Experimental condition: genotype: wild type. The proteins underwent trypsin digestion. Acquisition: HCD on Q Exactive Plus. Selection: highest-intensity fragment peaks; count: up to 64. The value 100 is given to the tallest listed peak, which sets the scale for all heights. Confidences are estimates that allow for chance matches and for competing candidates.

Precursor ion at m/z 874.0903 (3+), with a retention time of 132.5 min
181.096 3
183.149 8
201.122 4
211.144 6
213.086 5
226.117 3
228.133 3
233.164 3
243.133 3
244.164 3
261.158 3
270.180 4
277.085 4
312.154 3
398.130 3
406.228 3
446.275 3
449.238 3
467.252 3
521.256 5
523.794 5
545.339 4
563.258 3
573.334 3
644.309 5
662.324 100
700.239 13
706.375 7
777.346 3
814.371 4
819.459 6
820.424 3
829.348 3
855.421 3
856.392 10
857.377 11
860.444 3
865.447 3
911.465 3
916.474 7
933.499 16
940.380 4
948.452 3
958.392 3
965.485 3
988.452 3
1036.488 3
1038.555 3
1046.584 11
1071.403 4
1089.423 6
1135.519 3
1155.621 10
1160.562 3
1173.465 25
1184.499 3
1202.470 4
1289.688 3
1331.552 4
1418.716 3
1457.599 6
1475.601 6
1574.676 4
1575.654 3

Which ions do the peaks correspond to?
406.23 y(4); 521.26 y(5) +D; 706.38 y(6) +K(+57.02); 819.46 y(7) +L; 933.50 y(8) +N; 467.25 y(8)++; 1046.58 y(9) +I; 523.79 y(9)++; 573.33 y(10)++ +V; 1289.69 y(12) +SG; 1160.56 y(20)++; 829.35 b(7); 958.39 b(8) +E; 1089.42 b(9) +M; 1331.55 b(11) +IE; 1475.60 b(13) +SG; 1574.68 b(14) +V; 916.47 y(8)-NH3; 398.13 b(4)-H2O; 940.38 b(8)-H2O; 1071.40 b(9)-H2O; 1184.50 b(10)-H2O; 1457.60 b(13)-H2O; 270.18 int GVI

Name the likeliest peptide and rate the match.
{"EGNDLYHEMIESGVINLK(+57.02)DATSK": "fairly confident"}

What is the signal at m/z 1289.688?
The signal at m/z 1289.688 is annotated y(12): the last 12 residues (SGVINLKDATSK), charge 1+.